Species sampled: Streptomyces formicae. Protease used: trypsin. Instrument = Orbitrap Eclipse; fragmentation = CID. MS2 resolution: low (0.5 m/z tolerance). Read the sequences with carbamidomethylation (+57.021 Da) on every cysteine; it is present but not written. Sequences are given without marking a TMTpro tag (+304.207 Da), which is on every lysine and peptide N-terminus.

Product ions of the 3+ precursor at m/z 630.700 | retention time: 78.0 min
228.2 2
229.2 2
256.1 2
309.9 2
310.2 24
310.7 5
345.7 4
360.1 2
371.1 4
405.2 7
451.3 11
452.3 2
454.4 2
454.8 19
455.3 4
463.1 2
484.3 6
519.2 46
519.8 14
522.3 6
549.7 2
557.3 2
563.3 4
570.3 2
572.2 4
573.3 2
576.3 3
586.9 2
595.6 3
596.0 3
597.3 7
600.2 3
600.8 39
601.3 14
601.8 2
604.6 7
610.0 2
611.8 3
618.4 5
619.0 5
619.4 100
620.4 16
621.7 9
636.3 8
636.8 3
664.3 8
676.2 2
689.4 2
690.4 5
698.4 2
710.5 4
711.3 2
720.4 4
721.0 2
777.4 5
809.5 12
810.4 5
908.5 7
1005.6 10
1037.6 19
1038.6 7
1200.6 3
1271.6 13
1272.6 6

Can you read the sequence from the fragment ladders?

With m/z 630.700 and charge 3+, the precursor has a neutral mass of 1889.078 Da.

y series, read from the C-terminus, starting from water plus a proton (19.018):
y1 451.3: +432.3 = K(+304.21)
y2 522.3: +71.0 = A
y3 619.4: +97.1 = P
y4 690.4: +71.0 = A
What remains between the final y ion and the whole peptide (MH+)? 1199.7 = a stretch that the mass alone does not identify

b-ion ladder, read starting at the N-terminus, from a single proton (1.007):
b2 597.3: +596.3 = a mass that would fit E + Y, after taking off the terminal +304.21
b3 710.5: +113.2 = L/I
b4 809.5: +99.0 = V
b5 908.5: +99.0 = V
b6 1037.6: +129.1 = E
b7 1200.6: +163.0 = Y
b8 1271.6: +71.0 = A
The last b ion falls 600.5 short of MH+ minus water, which corresponds to a stretch that the mass alone does not identify

What the steps support is <gap 596.3>LVVEYAPAK; they leave the rest open. Any L could be I.

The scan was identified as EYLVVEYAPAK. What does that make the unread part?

- (+304.21)-EY: calculated 596.313, observed 596.3
Total: 1889.080 Da calculated, 1889.078 Da from the precursor.

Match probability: 99%
Interpreted peaks:
- y3^2, 310.2
- y4^2, 345.7
- y1, 451.3
- y1 M+1, 452.3
- b5^2, 454.8
- b6^2, 519.2
- y2, 522.3
- b2, 597.3
- b7^2, 600.8
- y3, 619.4
- y3 M+1, 620.4
- b8^2, 636.3
- y4, 690.4
- b3, 710.5
- b4, 809.5
- b4 M+1, 810.4
- b5, 908.5
- b6, 1037.6
- b6 M+1, 1038.6
- b7, 1200.6
- b8, 1271.6
- b8 M+1, 1272.6